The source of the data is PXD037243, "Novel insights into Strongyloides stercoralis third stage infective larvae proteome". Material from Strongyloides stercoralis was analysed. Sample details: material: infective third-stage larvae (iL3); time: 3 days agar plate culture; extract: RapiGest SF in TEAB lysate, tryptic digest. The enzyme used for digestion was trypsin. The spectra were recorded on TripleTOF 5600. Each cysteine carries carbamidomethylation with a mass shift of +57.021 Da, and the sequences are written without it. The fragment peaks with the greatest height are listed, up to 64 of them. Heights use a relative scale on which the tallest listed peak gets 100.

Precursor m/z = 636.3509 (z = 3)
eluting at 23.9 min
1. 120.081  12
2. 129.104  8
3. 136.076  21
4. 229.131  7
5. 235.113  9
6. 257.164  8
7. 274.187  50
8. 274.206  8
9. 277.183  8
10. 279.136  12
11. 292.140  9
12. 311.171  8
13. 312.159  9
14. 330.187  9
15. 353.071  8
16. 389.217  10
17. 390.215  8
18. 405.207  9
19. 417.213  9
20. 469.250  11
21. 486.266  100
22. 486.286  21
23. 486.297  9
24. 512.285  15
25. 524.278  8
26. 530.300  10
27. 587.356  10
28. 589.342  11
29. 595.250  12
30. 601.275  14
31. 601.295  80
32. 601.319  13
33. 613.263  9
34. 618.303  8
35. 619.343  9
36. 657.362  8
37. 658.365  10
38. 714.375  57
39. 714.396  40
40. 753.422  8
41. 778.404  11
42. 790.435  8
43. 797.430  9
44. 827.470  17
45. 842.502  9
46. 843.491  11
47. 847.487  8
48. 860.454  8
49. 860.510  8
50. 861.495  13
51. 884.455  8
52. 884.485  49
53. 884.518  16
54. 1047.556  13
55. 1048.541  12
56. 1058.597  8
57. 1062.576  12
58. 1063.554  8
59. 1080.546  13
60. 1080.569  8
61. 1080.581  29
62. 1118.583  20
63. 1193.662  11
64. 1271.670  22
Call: FSLLQSIAYGLIDPDVR - 99%
Modified residues: none
Formula: C88H139N21O26
Monoisotopic mass: 1906.0200 Da
Explained intensity: 53%
Measured neutral mass: 1906.031 Da
Stretches of unproven order: F1-Q5, S6-I7, V16-R17
Fragment assignments: immonium F = 120.081; immonium Y = 136.076; y2-NH3 = 257.164; y2 = 274.187; y5-H2O++ = 292.140; b3-H2O = 330.187; y3 = 389.217; y4-NH3 = 469.250; y4 = 486.266; y9++ = 524.278; b5 = 589.342; y5 = 601.295; b6-H2O = 658.365; y6 = 714.375; y7 = 827.470; y8 = 884.485; y9 = 1047.556; b10-H2O = 1062.576; b10-NH3 = 1063.554; b10 = 1080.569; y10 = 1118.583; b11 = 1193.662